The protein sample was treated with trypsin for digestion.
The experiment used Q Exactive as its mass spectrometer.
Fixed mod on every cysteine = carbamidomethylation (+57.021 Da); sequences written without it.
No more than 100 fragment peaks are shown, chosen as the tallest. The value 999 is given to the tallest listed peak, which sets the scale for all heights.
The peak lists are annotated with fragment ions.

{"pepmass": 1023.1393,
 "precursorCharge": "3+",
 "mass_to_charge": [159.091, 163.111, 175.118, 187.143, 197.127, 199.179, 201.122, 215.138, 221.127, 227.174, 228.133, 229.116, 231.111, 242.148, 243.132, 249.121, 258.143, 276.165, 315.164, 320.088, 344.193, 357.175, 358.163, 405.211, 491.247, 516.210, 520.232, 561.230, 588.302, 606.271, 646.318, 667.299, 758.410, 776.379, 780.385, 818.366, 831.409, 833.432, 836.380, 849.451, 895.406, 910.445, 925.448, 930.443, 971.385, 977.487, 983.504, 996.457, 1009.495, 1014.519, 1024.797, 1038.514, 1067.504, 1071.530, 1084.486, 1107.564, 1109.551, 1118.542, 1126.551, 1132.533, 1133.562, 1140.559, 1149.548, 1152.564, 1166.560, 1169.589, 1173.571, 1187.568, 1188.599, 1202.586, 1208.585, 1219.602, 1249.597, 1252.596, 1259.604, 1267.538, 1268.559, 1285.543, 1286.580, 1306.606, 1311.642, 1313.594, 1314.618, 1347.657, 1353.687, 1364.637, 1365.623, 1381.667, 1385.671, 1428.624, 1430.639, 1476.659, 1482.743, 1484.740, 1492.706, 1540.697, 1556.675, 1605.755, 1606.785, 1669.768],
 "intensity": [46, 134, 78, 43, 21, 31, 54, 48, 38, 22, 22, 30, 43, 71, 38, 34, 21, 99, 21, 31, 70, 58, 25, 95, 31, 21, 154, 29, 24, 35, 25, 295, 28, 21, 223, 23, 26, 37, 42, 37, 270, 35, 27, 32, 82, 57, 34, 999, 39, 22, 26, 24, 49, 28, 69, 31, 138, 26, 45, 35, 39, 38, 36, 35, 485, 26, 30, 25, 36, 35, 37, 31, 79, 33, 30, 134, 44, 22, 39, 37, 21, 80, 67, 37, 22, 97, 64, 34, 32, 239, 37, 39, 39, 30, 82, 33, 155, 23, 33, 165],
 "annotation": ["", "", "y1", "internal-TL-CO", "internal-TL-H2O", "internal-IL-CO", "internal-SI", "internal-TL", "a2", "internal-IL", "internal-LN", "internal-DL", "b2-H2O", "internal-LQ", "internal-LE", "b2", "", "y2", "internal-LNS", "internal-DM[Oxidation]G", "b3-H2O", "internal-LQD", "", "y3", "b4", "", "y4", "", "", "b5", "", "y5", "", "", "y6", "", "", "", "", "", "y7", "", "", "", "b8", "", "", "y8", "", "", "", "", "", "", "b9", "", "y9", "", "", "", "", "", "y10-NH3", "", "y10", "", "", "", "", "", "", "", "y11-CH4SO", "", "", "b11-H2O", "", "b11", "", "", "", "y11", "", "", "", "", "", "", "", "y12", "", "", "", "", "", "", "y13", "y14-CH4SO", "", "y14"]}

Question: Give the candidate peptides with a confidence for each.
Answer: FTLEDSYDLNSILQDM[Oxidation]GITDIFDETR (99%)

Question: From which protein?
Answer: Serpin B12 (SERPINB12, Q96P63), residues 302 to 327.